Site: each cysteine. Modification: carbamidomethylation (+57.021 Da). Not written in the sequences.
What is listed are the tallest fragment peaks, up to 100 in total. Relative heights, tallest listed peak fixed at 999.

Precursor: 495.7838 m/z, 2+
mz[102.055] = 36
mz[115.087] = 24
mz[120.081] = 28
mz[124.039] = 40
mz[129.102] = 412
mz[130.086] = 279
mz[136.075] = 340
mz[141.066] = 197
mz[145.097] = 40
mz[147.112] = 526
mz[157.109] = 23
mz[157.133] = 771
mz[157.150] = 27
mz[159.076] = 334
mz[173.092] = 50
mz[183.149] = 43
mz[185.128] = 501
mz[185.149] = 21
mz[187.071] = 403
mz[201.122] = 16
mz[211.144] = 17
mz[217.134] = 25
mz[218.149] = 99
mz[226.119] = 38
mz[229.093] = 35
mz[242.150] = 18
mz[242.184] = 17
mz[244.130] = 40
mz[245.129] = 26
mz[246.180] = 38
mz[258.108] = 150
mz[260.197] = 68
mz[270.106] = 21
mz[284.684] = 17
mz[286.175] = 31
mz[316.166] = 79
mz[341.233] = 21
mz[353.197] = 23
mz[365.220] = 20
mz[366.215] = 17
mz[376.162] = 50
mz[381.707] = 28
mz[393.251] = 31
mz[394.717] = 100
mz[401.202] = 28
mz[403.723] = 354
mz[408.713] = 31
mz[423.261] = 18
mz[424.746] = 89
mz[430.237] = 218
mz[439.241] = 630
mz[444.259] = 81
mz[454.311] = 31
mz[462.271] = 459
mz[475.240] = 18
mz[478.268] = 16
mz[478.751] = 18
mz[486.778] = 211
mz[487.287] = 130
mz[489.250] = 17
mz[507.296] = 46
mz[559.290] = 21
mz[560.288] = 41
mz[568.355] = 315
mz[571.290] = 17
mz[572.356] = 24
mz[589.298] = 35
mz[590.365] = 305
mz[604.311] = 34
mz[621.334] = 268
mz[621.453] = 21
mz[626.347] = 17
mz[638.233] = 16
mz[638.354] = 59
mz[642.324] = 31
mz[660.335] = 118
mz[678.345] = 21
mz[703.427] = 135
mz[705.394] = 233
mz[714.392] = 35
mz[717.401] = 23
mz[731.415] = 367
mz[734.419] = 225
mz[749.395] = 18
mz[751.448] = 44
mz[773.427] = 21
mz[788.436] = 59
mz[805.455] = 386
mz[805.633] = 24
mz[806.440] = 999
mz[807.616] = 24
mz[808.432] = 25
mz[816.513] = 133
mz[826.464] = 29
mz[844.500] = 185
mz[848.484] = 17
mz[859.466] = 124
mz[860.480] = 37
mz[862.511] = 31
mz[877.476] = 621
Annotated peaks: 147.112 = y1 +K; 218.149 = y2 +A; 365.220 = y3 +F; 462.271 = y4 +P; 590.365 = y5 +K; 705.394 = y6 +D; 353.197 = y6²⁺; 806.440 = y7 +T; 403.723 = y7²⁺; 877.476 = y8 +A; 439.241 = y8²⁺; 185.128 = b2 +IA; 286.175 = b3 +T; 401.202 = b4 +D; 626.347 = b6 +KP; 129.102 = y1-H2O; 130.086 = y1-NH3; 201.122 = y2-NH3; 444.259 = y4-H2O; 788.436 = y7-H2O; 394.717 = y7-H2O²⁺; 859.466 = y8-H2O; 430.237 = y8-H2O²⁺; 157.133 = a2; 486.778 = precursor-H2O²⁺; 145.097 = int. AT-CO; 173.092 = int. AT; 217.134 = int. PF-CO; 244.130 = int. DK; 245.129 = int. PF; 316.166 = int. PFA; 120.081 = immonium F
Assignment: IATDKPFAK, 0.99
PTMs: none; Formula: C46H75N11O13; Monoisotopic mass: 989.5546 Da; Error: -1.5 ppm; Cleavages seen: 8 of 8; Termini: one end was not made by the enzyme; Order not shown by the fragments: none

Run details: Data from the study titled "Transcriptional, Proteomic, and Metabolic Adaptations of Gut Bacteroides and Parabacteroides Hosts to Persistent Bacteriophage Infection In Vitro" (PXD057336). Digestion was done with trypsin. Run on Orbitrap Exploris 480, fragmented with HCD.